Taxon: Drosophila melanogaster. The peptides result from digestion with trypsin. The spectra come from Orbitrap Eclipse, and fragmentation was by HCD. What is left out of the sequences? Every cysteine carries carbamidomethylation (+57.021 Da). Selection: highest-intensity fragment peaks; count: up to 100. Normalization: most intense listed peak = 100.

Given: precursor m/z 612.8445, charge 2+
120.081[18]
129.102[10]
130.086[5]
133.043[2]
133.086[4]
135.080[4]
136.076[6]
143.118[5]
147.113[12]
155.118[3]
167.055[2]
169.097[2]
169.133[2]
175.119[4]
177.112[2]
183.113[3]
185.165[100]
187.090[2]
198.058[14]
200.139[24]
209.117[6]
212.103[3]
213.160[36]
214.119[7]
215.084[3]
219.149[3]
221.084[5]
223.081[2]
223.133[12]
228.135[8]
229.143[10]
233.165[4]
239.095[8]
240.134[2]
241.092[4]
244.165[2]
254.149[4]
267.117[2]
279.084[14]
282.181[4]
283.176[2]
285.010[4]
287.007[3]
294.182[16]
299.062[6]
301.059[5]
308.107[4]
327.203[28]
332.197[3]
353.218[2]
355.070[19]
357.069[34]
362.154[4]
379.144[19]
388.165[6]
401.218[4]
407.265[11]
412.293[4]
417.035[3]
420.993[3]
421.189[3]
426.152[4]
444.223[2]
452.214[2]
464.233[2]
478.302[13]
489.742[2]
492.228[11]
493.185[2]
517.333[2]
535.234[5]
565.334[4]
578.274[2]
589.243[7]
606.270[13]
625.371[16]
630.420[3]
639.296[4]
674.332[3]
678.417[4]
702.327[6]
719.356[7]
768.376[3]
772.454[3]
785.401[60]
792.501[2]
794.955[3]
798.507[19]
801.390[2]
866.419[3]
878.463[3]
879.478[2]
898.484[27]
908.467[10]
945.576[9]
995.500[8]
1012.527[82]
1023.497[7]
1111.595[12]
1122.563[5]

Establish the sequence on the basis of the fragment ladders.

The precursor ion (m/z 612.8445, charge 2+) has a neutral mass of 1223.674 Da.

y ladder, read from the C-terminal end, beginning with water plus a proton (19.018):
y1 147.113: +128.095 = K
y2 294.182: +147.069 = F
y3 407.265: +113.083 = L/I
y4 478.302: +71.037 = A
y5 625.371: +147.069 = F
y6 785.401: +160.030 = C(+57.02)
y7 898.484: +113.083 = L/I
y8 1012.527: +114.043 = N
y9 1111.595: +99.068 = V
Subtract the last y ion from the whole peptide (MH+): 113.09 = L/I

b-ion ladder, read starting at the N-terminus, from a single proton (1.007):
b2 213.160: +212.153 = possibly L/I + V
b3 327.203: +114.043 = N

The peptide that matches is LVNICFALFK, with a calculated mass of 1223.674 Da. The steps do not tell L from I, so the letters chosen there are not shown by the ladders.

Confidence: 0.99
Annotated peaks:
y1	147.113
y2	294.182
y3	407.265
y4	478.302
y5	625.371
y6	785.401
y7	898.484
y8	1012.527
y9	1111.595
b2	213.160
b3	327.203
y1-H2O	129.102
y1-NH3	130.086
y6-NH3	768.376
y8-NH3	995.500
b7-NH3	801.390
a2	185.165
int(NI-CO)	200.139
int(VN)	214.119
int(NI)	228.135
int(CF)	308.107
int(FAL)	332.197
int(CFA)	379.144
int(NIC)	388.165
int(ICF)	421.189
int(ICFA)	492.228
int(NICF)	535.234
immonium F	120.081
immonium C(cam)	133.043